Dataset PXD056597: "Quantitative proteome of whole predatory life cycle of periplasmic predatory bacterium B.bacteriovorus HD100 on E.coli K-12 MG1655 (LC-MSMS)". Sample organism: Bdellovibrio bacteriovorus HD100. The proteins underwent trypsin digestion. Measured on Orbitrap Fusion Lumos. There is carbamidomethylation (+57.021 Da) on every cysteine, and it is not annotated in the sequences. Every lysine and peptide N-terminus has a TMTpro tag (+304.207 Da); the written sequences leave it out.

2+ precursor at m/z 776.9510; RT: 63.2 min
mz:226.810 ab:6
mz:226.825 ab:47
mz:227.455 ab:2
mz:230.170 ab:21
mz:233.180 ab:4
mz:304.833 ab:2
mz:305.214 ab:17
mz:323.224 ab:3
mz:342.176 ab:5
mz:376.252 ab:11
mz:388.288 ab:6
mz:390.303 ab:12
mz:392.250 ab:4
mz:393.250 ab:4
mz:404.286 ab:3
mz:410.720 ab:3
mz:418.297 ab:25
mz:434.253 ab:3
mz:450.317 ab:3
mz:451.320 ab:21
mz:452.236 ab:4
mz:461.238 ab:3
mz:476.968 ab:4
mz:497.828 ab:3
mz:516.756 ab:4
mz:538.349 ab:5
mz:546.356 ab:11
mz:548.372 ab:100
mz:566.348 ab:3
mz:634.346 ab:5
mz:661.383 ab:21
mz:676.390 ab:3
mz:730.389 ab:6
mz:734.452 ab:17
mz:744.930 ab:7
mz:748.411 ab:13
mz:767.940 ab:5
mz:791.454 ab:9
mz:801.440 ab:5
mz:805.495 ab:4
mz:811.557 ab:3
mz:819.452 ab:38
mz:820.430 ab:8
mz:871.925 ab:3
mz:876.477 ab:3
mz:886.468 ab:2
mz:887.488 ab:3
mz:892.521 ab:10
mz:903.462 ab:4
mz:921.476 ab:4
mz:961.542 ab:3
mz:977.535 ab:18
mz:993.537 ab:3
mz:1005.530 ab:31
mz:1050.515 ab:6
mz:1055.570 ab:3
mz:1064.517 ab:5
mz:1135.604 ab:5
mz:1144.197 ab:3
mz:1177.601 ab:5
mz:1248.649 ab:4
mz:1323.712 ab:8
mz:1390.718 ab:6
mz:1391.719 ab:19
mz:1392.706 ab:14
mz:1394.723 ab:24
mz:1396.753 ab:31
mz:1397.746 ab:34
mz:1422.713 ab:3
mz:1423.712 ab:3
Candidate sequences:
1. IQDSAWPK: near certain, 99%
Modifications: only the fixed ones
Chemical formula: C59[13C]14H115N13[15N]4O19
Monoisotopic mass: 1551.8906 Da
Intensity explained: 49%
Backbone bonds with an ion: 7 of 7
Source protein: Replicative DNA helicase (dnaB, Q6MRN7)
Position in protein: 265-272
Taxon: Bdellovibrio bacteriovorus
Measured neutral mass: 1551.887 Da
Order taken from the database: none
Matched peaks:
451.320  y1 +K
548.372  y2 +P
734.452  y3 +W
805.495  y4 +A
892.521  y5 +S
1135.604  y7 +QD
418.297  b1 +I
546.356  b2 +Q
661.383  b3 +D
748.411  b4 +S
819.452  b5 +A
1005.530  b6 +W
801.440  b5-H2O
390.303  a1
791.454  a5
977.535  a6
767.940  precursor-H2O^2+
305.214  tag ion